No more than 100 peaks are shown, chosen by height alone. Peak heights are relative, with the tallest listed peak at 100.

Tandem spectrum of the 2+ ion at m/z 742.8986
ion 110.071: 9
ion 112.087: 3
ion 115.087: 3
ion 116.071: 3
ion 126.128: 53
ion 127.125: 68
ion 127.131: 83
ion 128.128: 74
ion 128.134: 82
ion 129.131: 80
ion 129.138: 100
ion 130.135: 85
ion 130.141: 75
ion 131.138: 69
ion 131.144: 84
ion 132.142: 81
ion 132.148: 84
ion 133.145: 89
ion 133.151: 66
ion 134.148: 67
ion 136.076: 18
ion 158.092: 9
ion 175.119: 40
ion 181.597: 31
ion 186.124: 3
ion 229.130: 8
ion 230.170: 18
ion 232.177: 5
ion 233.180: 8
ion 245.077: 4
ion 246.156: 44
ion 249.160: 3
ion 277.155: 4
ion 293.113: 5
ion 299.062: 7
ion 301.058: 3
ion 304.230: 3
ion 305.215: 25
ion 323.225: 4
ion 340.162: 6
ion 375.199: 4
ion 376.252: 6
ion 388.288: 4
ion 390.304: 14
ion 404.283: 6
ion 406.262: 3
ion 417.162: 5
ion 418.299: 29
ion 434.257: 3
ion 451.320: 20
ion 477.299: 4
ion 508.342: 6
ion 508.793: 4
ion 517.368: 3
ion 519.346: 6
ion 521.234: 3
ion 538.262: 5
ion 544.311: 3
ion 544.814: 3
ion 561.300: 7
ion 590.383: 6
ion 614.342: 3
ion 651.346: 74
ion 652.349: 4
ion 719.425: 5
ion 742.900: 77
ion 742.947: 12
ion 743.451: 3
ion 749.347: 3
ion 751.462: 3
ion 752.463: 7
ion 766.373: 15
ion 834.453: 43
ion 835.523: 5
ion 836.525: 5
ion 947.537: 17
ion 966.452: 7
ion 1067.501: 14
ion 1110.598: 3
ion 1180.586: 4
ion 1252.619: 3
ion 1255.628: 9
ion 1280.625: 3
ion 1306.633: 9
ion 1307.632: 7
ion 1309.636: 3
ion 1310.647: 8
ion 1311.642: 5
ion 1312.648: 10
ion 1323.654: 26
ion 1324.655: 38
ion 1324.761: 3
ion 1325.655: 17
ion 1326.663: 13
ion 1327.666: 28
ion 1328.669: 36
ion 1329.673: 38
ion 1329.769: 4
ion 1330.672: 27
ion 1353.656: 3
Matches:
- [+304.2071]-LTAEDLYEAR (confidence 99%)
Calculated monoisotopic mass: 1483.7843 Da; Backbone bonds with an ion: 9 of 9; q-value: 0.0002; Protein: Plectin (Plec, Q9QXS1); Location: 3791-3800; Order not fixed by the main ion series: none
Fragment annotation: 112.087 Imm-R-NH3, 126.128 reporter ion, 127.125 reporter ion, 127.131 reporter ion, 128.128 reporter ion, 128.134 reporter ion, 129.131 reporter ion, 129.138 reporter ion, 130.135 reporter ion, 130.141 reporter ion, 131.138 reporter ion, 131.144 reporter ion, 132.142 reporter ion, 132.148 reporter ion, 133.145 reporter ion, 133.151 reporter ion, 134.148 reporter ion, 136.076 Imm-Y, 158.092 y1-NH3, 175.119 y1, 229.130 y2-NH3, 245.077 internal ED, 246.156 y2, 249.160 internal LY-CO, 277.155 internal LY, 293.113 internal YE, 305.215 cleaved tag, 375.199 y3, 390.304 a1, 417.162 internal TAED, 418.299 b1, 519.346 b2, 521.234 y4-NH3, 538.262 y4, 590.383 b3, 651.346 y5, 652.349 y5 isotope, 719.425 b4, 742.900 prec^2+, 749.347 y6-NH3, 766.373 y6, 834.453 b5, 947.537 b6, 966.452 y8, 1067.501 y9, 1110.598 b7

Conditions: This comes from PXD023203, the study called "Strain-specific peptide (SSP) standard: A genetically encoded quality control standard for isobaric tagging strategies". The sample originates from Mus musculus. Sample details: material: liver; mixed channels: liver from 8 mouse strains (129S1/SvImJ, A/J, C57BL/6J, CAST/EiJ, NOD/ShiLtJ, NZO/HlLtJ, PWK/PhJ, WSB/EiJ). Digestion enzyme: trypsin. The measurements used Orbitrap Eclipse as the mass spectrometer and HCD for fragmentation.